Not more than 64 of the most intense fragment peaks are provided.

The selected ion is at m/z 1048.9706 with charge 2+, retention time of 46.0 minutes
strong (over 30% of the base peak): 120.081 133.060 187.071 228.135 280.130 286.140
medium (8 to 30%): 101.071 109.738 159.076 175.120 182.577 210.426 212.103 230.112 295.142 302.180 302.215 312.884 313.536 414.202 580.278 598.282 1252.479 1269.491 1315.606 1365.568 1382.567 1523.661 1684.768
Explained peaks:
133.060,y1
280.130,y2
1269.491,y12
1382.567,y13
187.071,b2
286.140,b3
414.202,b4
1252.479,y12-NH3
1365.568,y13-NH3
598.282,b6-H2O
159.076,a2
212.103,int. QT-H2O
228.135,int. VQ
230.112,int. QT
101.071,imm. Q
120.081,imm. F
Call: DAVQTTVIDDRGDGSESAFN
How sure: 0.90
Modified residues: none
Formula: C85H133N25O37
Theoretical neutral mass: 2095.9294 Da
Precursor error: -1.3 ppm
Share of listed intensity explained: 75%
Backbone bonds with an ion: 7 of 19
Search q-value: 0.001

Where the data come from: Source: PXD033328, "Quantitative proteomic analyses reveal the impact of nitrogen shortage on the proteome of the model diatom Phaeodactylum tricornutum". Sample from Phaeodactylum tricornutum. The sample: strain: Pt1 CCMP2561; material: cells; time: 7 days. The enzyme used for digestion was trypsin. Spectra from Q Exactive HF, fragmentation method HCD.